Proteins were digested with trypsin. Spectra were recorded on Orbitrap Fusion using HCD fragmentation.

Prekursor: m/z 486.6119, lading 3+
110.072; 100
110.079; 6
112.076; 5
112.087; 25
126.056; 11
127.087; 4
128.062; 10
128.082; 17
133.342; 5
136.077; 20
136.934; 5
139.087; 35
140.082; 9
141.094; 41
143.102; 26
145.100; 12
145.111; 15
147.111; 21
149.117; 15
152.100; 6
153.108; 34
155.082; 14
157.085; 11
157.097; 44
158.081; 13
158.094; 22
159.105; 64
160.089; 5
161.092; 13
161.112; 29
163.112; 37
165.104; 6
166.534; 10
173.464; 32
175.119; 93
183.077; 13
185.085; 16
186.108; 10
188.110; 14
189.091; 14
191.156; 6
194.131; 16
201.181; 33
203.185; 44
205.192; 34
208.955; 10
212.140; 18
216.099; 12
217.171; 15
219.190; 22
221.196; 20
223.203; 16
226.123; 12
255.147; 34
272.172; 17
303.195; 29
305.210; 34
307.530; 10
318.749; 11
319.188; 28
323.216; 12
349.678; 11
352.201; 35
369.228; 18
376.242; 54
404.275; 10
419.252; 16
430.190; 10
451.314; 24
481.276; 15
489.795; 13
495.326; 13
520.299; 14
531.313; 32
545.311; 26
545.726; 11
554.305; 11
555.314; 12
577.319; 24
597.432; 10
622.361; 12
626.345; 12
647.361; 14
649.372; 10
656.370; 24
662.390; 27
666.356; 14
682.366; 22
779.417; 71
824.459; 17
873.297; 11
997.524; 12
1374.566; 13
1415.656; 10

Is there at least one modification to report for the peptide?
Yes. What should be reported: an iTRAQ 8-plex tag on the N-terminus.

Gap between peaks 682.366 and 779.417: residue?
The separation is 97.051, consistent with proline (P) at residue mass 97.053.

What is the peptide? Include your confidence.
(+304.21)-AFRPGAGQPPR
Conf.: 99%

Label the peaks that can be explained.
- y1 +R, 175.119
- y2 +P, 272.172
- y3 +P, 369.228
- y5 +GQ, 554.305
- y7 +GA, 682.366
- y8 +P, 779.417
- b7++, 481.276
- b8++ +Q, 545.311
- y1-NH3, 158.094
- y2-NH3, 255.147
- y3-NH3, 352.201
- b3-NH3, 662.390
- a2, 495.326
- imm. R-NH3, 112.087